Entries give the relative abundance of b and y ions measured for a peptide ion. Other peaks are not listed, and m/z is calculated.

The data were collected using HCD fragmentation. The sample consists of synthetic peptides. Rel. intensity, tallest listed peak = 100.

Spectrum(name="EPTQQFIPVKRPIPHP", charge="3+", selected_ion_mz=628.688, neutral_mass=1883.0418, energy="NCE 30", peaks=[(520.822, 100, "y(9) 2+"), (650.898, 57, "y(11) 2+"), (714.927, 51, "y(12) 2+"), (116.071, 49, "y(1)"), (577.364, 42, "y(10) 2+"), (1040.636, 28, "y(9)"), (829.480, 20, "y(14) 2+"), (472.295, 14, "y(8) 2+"), (884.996, 12, "b(15) 2+"), (778.957, 10, "y(13) 2+"), (350.182, 7, "y(3)"), (943.584, 6, "y(8)"), (731.336, 5, "b(6)"), (253.130, 5, "y(2)"), (844.420, 5, "b(7)"), (227.103, 4, "b(2)"), (816.467, 4, "b(14) 2+")])

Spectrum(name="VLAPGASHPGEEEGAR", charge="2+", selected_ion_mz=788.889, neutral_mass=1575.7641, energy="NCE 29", peaks=[(647.295, 100, "y(13) 2+"), (682.813, 33, "y(14) 2+"), (844.380, 30, "y(8)"), (1293.582, 18, "y(13)"), (213.160, 13, "b(2)"), (1068.470, 6, "y(10)"), (981.438, 6, "y(9)"), (284.197, 4, "b(3)"), (733.399, 4, "b(8)"), (1196.529, 4, "y(12)"), (598.768, 4, "y(12) 2+"), (1364.619, 3, "y(14)"), (739.355, 3, "y(15) 2+"), (303.178, 3, "y(3)"), (747.327, 2, "y(7)"), (491.223, 2, "y(9) 2+"), (432.220, 2, "y(4)"), (175.119, 2, "y(1)"), (561.263, 2, "y(5)"), (1139.508, 2, "y(11)"), (509.308, 2, "b(6)"), (570.257, 1, "y(11) 2+"), (534.739, 1, "y(10) 2+"), (1145.559, 1, "b(12)"), (1016.516, 1, "b(11)"), (1402.660, 1, "b(15)"), (596.340, 1, "b(7)"), (438.271, 1, "b(5)"), (830.452, 1, "b(9)")])

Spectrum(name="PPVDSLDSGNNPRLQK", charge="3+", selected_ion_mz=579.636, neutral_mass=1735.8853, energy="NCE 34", peaks=[(641.409, 100, "y(5)"), (724.351, 67, "b(7)"), (722.363, 50, "y(13) 2+"), (409.208, 37, "b(4)"), (820.424, 35, "y(15) 2+"), (755.452, 32, "y(6)"), (147.113, 32, "y(1)"), (496.240, 30, "b(5)"), (507.278, 29, "y(9) 2+"), (1013.549, 26, "y(9)"), (795.897, 26, "b(15) 2+"), (609.324, 25, "b(6)"), (982.448, 25, "b(10)"), (1128.576, 24, "y(10)"), (675.326, 23, "b(13) 2+"), (771.897, 22, "y(14) 2+"), (664.849, 19, "y(12) 2+"), (926.517, 19, "y(8)"), (321.208, 19, "y(5) 2+"), (294.181, 17, "b(3)"), (564.791, 15, "y(10) 2+"), (868.405, 14, "b(9)"), (869.495, 13, "y(7)"), (378.230, 11, "y(6) 2+"), (731.868, 10, "b(14) 2+"), (811.383, 10, "b(8)"), (1443.719, 9, "y(13)"), (195.113, 8, "b(2)"), (621.333, 7, "y(11) 2+"), (1096.491, 7, "b(11)"), (435.251, 6, "y(7) 2+"), (544.357, 6, "y(4)"), (463.762, 6, "y(8) 2+"), (388.255, 6, "y(3)"), (275.171, 5, "y(2)"), (1241.660, 4, "y(11)"), (1328.692, 4, "y(12)"), (1542.787, 2, "y(14)")])

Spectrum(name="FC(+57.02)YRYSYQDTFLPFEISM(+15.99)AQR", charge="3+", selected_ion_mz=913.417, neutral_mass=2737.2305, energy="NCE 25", peaks=[(1094.530, 100, "y(9)"), (547.769, 71, "y(9) 2+"), (692.785, 29, "b(10) 2+"), (1644.715, 18, "b(12)"), (604.311, 14, "y(10) 2+"), (608.282, 14, "y(5)"), (766.319, 13, "b(11) 2+"), (850.409, 12, "y(7)"), (1531.631, 11, "b(11)"), (997.477, 11, "y(8)"), (721.366, 10, "y(6)"), (1207.614, 9, "y(10)"), (822.861, 9, "b(12) 2+"), (642.261, 8, "b(9) 2+"), (175.119, 6, "y(1)"), (1384.563, 6, "b(10)"), (308.106, 5, "b(2)"), (1168.488, 5, "b(8)"), (1040.429, 4, "b(7)"), (584.748, 4, "b(8) 2+"), (1283.515, 4, "b(9)"), (521.250, 4, "y(4)"), (374.215, 4, "y(3)"), (877.366, 3, "b(6)"), (1354.682, 3, "y(11)"), (303.178, 2, "y(2)"), (627.271, 2, "b(4)"), (871.388, 2, "b(13) 2+")])

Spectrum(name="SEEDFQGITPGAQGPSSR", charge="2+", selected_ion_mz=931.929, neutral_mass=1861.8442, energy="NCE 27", peaks=[(856.427, 100, "y(9)"), (957.475, 78, "y(10)"), (1127.580, 41, "y(12)"), (503.257, 15, "y(5)"), (461.151, 15, "b(4)"), (446.236, 13, "y(4)"), (1255.639, 11, "y(13)"), (793.300, 11, "b(7)"), (1070.559, 11, "y(11)"), (608.220, 11, "b(5)"), (1007.432, 10, "b(9)"), (217.082, 9, "b(2)"), (346.124, 7, "b(3)"), (759.371, 7, "y(15) 2+"), (759.374, 7, "y(8)"), (631.316, 5, "y(6)"), (888.413, 5, "y(17) 2+"), (702.353, 4, "y(7)"), (175.119, 4, "y(1)")])

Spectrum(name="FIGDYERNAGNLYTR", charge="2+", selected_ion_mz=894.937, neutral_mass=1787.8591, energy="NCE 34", peaks=[(678.836, 100, "y(11) 2+"), (175.119, 29, "y(1)"), (532.783, 27, "y(9) 2+"), (908.458, 19, "y(8)"), (794.416, 13, "y(7)"), (1237.560, 12, "b(11)"), (723.378, 12, "y(6)"), (261.160, 11, "b(2)"), (1350.644, 8, "b(12)"), (276.167, 7, "y(2)"), (439.230, 7, "y(3)"), (764.861, 6, "y(13) 2+"), (552.314, 6, "y(4)"), (619.283, 6, "b(11) 2+"), (433.208, 5, "b(4)"), (881.415, 5, "b(7)"), (736.350, 5, "y(12) 2+"), (821.403, 4, "y(14) 2+"), (1513.707, 4, "b(13)"), (1614.755, 4, "b(14)"), (995.458, 4, "b(8)"), (597.305, 3, "y(10) 2+"), (1123.517, 3, "b(10)"), (318.181, 3, "b(3)"), (666.357, 3, "y(5)"), (1066.495, 2, "b(9)"), (596.271, 2, "b(5)"), (1528.714, 1, "y(13)"), (675.826, 1, "b(12) 2+"), (725.314, 1, "b(6)")])

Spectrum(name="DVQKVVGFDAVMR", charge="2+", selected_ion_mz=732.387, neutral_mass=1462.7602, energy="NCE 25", peaks=[(894.450, 100, "y(8)"), (795.382, 77, "y(7)"), (993.519, 75, "y(9)"), (570.325, 54, "b(5)"), (669.393, 42, "b(6)"), (343.161, 34, "b(3)"), (625.340, 30, "y(11) 2+"), (561.310, 27, "y(10) 2+"), (1121.614, 25, "y(10)"), (476.265, 20, "y(4)"), (471.256, 14, "b(4)"), (674.874, 14, "y(12) 2+"), (215.103, 10, "b(2)"), (988.510, 9, "b(9)"), (591.292, 6, "y(5)"), (738.360, 5, "y(6)"), (175.119, 5, "y(1)"), (726.414, 5, "b(7)"), (1289.656, 4, "b(12)"), (873.483, 3, "b(8)")])

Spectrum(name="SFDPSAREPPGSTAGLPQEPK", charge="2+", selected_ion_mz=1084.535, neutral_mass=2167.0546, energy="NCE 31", peaks=[(909.971, 100, "y(18) 2+"), (598.320, 39, "y(5)"), (244.166, 30, "y(2)"), (1570.750, 16, "b(16)"), (890.400, 9, "b(8)"), (1278.669, 8, "y(13)"), (962.955, 6, "b(19) 2+"), (373.208, 5, "y(3)"), (761.358, 3, "b(7)"), (967.484, 2, "y(19) 2+"), (1400.644, 2, "b(14)"), (839.462, 2, "y(8)"), (768.425, 2, "y(7)"), (1924.904, 2, "b(19)"), (729.336, 2, "b(15) 2+"), (1181.616, 2, "y(12)")])

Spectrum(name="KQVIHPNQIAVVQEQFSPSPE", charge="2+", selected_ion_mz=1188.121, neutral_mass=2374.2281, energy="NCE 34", peaks=[(245.113, 100, "y(2)"), (429.198, 27, "y(4)"), (606.372, 20, "b(5)"), (516.230, 13, "y(5)"), (332.145, 12, "y(3)"), (1228.716, 7, "b(11)"), (614.862, 6, "b(11) 2+"), (565.327, 5, "b(10) 2+"), (1129.648, 5, "b(10)"), (1327.784, 5, "b(12)"), (1058.611, 4, "b(9)"), (469.313, 4, "b(4)"), (792.946, 3, "b(14) 2+"), (856.976, 3, "b(15) 2+"), (945.526, 3, "b(8)"), (664.396, 3, "b(12) 2+"), (728.425, 3, "b(13) 2+"), (974.026, 2, "b(17) 2+"), (930.510, 2, "b(16) 2+"), (817.468, 2, "b(7)"), (356.229, 2, "b(3)"), (663.298, 1, "y(6)"), (257.161, 1, "b(2)"), (1066.068, 1, "b(19) 2+"), (1455.843, 1, "b(13)"), (148.060, 1, "y(1)"), (703.425, 1, "b(6)"), (920.400, 1, "y(8)"), (791.357, 1, "y(7)"), (1022.552, 1, "b(18) 2+"), (1048.458, 1, "y(9)"), (1584.886, 1, "b(14)")])

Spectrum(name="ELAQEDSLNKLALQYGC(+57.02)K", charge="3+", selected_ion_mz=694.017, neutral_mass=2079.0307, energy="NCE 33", peaks=[(839.408, 100, "y(7)"), (527.228, 89, "y(4)"), (952.492, 64, "y(8)"), (768.371, 63, "y(6)"), (364.165, 56, "y(3)"), (919.459, 48, "y(16) 2+"), (819.911, 44, "y(14) 2+"), (243.134, 38, "b(2)"), (655.287, 37, "y(5)"), (755.390, 32, "y(13) 2+"), (307.143, 32, "y(2)"), (1194.630, 27, "y(10)"), (697.877, 23, "y(12) 2+"), (147.113, 23, "y(1)"), (1080.587, 18, "y(9)"), (883.941, 16, "y(15) 2+"), (597.819, 14, "y(10) 2+"), (654.361, 7, "y(11) 2+"), (540.797, 6, "y(9) 2+"), (1307.714, 6, "y(11)"), (1394.746, 6, "y(12)"), (1509.773, 5, "y(13)"), (314.171, 5, "b(3)"), (442.230, 3, "b(4)")])

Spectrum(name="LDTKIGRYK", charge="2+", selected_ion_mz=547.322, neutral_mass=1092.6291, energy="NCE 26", peaks=[(433.266, 100, "y(7) 2+"), (636.383, 40, "y(5)"), (523.299, 27, "y(4)"), (490.780, 18, "y(8) 2+"), (764.478, 9, "y(6)"), (571.345, 8, "b(5)"), (865.525, 8, "y(7)"), (229.118, 7, "b(2)"), (382.742, 6, "y(6) 2+"), (458.261, 4, "b(4)"), (330.166, 4, "b(3)"), (474.269, 3, "b(8) 2+"), (147.113, 3, "y(1)"), (947.531, 3, "b(8)"), (980.552, 2, "y(8)"), (310.176, 2, "y(2)"), (784.468, 2, "b(7)"), (466.277, 1, "y(3)"), (392.737, 1, "b(7) 2+"), (628.366, 1, "b(6)")])